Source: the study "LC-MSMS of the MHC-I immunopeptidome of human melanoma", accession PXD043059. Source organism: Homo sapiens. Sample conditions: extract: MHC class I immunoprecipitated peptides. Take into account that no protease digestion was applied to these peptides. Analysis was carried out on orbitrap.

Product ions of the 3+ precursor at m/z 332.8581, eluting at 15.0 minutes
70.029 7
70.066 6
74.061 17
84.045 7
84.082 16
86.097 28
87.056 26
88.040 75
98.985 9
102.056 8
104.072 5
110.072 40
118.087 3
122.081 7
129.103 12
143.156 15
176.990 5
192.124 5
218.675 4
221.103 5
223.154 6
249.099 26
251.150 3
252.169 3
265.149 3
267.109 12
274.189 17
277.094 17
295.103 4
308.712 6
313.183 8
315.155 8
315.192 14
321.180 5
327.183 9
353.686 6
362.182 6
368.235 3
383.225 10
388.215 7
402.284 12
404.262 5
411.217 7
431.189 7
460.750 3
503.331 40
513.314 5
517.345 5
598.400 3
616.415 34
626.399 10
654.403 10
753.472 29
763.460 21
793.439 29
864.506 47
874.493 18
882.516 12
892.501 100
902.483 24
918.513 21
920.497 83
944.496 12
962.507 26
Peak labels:
74.061	immonium T
84.045	immonium E-H2O
84.082	immonium K-NH3
86.097	immonium L/I
87.056	a1
102.056	immonium E
110.072	immonium H
118.087	y1
252.169	y4++
274.189	y2
308.712	y5++
327.183	parent-NH3+++
368.235	y6-H2O++
402.284	y3
503.331	y4
598.400	y5-H2O
616.415	y5
753.472	y6
864.506	y7-H2O
882.516	y7
Top hit: NEHITKRV, very strong, 99%
Backbone bonds with an ion: 7 of 7 | Protein: Citron Rho-interacting kinase (CIT, O14578) | Organism: Homo sapiens | Order not fixed by the main ion series: none